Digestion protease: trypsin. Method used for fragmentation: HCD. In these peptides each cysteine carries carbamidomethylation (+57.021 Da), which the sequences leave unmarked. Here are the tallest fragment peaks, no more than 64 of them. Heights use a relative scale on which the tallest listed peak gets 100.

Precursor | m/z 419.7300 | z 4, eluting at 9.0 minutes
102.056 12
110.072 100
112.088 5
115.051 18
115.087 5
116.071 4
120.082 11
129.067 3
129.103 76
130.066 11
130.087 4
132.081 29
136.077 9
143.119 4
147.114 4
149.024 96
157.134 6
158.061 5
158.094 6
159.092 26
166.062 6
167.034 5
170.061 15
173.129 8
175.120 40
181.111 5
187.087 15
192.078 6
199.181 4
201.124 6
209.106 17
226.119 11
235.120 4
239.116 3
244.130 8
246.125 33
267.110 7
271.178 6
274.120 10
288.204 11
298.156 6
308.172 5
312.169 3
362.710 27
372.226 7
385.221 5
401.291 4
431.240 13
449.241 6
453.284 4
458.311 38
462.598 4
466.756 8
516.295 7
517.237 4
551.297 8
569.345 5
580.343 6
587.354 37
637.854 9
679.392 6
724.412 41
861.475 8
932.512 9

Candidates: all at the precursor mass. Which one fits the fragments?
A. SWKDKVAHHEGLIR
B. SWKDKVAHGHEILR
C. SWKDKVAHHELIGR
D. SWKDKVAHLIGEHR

SWKDKVAHHEGLIR, listed as A. b and y ions matched in the spectrum: 16 for A, 14 for B, 14 for C and 12 for D.

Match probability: 0.98
Fragment ions: 102.056 [Imm-E]; 110.072 [Imm-H]; 112.088 [Imm-R-NH3]; 158.094 [y_1-NH3]; 159.092 [Imm-W]; 175.120 [y_1]; 181.111 [internal-AH-CO]; 209.106 [internal-AH]; 239.116 [internal-HE-CO]; 244.130 [internal-KD]; 246.125 [a_2]; 267.110 [internal-HE]; 271.178 [y_2-NH3]; 274.120 [b_2]; 288.204 [y_2]; 308.172 [internal-VAH]; 362.710 [y_6^2]; 372.226 [internal-KDK]; 401.291 [y_3]; 431.240 [y_7^2]; 458.311 [y_4]; 466.756 [y_8^2]; 516.295 [y_9^2]; 517.237 [b_4]; 569.345 [y_5-H2O]; 580.343 [y_10^2]; 587.354 [y_5]; 637.854 [y_11^2]; 724.412 [y_6]; 861.475 [y_7]; 932.512 [y_8]